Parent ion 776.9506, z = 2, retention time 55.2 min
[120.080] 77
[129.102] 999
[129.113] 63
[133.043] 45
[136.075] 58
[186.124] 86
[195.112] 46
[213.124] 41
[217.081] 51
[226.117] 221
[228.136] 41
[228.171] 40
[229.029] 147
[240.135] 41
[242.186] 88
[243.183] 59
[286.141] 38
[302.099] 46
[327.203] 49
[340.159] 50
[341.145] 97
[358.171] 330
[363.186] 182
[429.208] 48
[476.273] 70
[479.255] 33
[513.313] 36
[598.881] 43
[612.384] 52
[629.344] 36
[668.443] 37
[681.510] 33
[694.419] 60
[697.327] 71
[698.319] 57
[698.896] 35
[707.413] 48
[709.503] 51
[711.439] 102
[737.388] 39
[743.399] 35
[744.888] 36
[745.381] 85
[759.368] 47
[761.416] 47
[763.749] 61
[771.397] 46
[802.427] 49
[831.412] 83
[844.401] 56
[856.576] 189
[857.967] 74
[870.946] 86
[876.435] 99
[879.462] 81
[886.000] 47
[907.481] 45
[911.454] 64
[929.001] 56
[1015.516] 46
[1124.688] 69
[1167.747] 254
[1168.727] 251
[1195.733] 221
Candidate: KIVRVLFPGNAPQN
Certainty: 0.90
Calculated monoisotopic mass: 1551.8885 Da; Precursor mass error: -1.2 ppm; Bond coverage: 5 of 13; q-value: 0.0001; Protein: Microtubule-associated protein 1A (MAP1A, P78559); Protein positions: 261-274; Species: Homo sapiens; Precursor neutral mass: 1551.887 Da; Stretches of unproven order: K1-I2, V3-L6, P8-N10, P12-N14
Assignments:
[120.080] 77 (F immonium)
[129.102] 999 (?)
[129.113] 63 (R immonium)
[133.043] 45 (?)
[136.075] 58 (?)
[186.124] 86 (?)
[195.112] 46 (?)
[213.124] 41 (?)
[217.081] 51 (?)
[226.117] 221 (?)
[228.136] 41 (?)
[228.171] 40 (?)
[229.029] 147 (?)
[240.135] 41 (?)
[242.186] 88 (b2)
[243.183] 59 (?)
[286.141] 38 (?)
[302.099] 46 (?)
[327.203] 49 (?)
[340.159] 50 (y3-H2O)
[341.145] 97 (y3-NH3)
[358.171] 330 (y3)
[363.186] 182 (?)
[429.208] 48 (y4)
[476.273] 70 (?)
[479.255] 33 (?)
[513.313] 36 (?)
[598.881] 43 (?)
[612.384] 52 (?)
[629.344] 36 (?)
[668.443] 37 (?)
[681.510] 33 (a6)
[694.419] 60 (?)
[697.327] 71 (y7)
[698.319] 57 (?)
[698.896] 35 (?)
[707.413] 48 (?)
[709.503] 51 (b6)
[711.439] 102 (?)
[737.388] 39 (?)
[743.399] 35 (?)
[744.888] 36 (?)
[745.381] 85 (?)
[759.368] 47 (?)
[761.416] 47 (?)
[763.749] 61 (?)
[771.397] 46 (?)
[802.427] 49 (?)
[831.412] 83 (?)
[844.401] 56 (y8)
[856.576] 189 (b7)
[857.967] 74 (?)
[870.946] 86 (?)
[876.435] 99 (?)
[879.462] 81 (?)
[886.000] 47 (?)
[907.481] 45 (?)
[911.454] 64 (?)
[929.001] 56 (?)
[1015.516] 46 (?)
[1124.688] 69 (b10)
[1167.747] 254 (?)
[1168.727] 251 (?)
[1195.733] 221 (b11)

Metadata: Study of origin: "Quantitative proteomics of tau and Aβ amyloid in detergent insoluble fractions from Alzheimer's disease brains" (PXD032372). The biological source of the sample is Homo sapiens. Proteolysis was carried out with Lys-N. MS/MS on Orbitrap Eclipse, fragmentation by HCD.